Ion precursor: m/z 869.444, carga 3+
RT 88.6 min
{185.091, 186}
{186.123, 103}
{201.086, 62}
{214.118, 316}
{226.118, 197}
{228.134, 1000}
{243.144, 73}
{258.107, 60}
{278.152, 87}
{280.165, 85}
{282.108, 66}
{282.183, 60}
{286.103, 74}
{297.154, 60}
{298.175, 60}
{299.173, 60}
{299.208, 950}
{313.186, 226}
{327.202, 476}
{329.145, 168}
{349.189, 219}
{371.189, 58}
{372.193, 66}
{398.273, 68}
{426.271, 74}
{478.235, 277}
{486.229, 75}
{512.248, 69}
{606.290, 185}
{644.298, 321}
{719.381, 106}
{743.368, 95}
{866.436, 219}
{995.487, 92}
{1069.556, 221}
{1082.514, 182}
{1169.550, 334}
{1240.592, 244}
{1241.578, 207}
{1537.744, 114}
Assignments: 278.15 is y(2)+, 349.19 is y(3)+, 478.24 is y(4)+, 606.29 is y(5)+, 719.38 is y(6)+, 866.44 is y(7)+, 995.49 is y(8)+, 1082.51 is y(9)+, 1169.55 is y(10)+, 1240.59 is y(11)+, 1537.74 is y(14)+, 228.13 is b(3)+, 327.20 is b(4)+, 426.27 is b(5)+, 1069.56 is b(12)+, 299.21 is a(4)+, 398.27 is a(5)+, 185.09 is internal PS, 186.12 is internal KG, 201.09 is internal EA, 214.12 is internal GGV, 243.14 is internal NK, 258.11 is internal QE, 280.17 is internal PSL-H2O, 298.18 is internal PSL, 313.19 is internal GGVV, 329.15 is internal QEA, 371.19 is internal LQE
Suggested sequence: LGGVVSANKGADPSLASSEFLQEAMK
Estimated probability: 99%
Molecular formula: C112H184N30O39S
Monoisotopic mass: 2605.3058 Da
Matched intensity: 82%
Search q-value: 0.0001

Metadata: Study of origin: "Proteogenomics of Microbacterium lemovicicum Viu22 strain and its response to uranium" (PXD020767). This one is from Microbacterium sp. LEw-1055. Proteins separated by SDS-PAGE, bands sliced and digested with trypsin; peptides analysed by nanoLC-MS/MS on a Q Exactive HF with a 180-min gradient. The sample: strain: Viu22. The peptides result from digestion with trypsin. The experiment used Q Exactive HF as its mass spectrometer.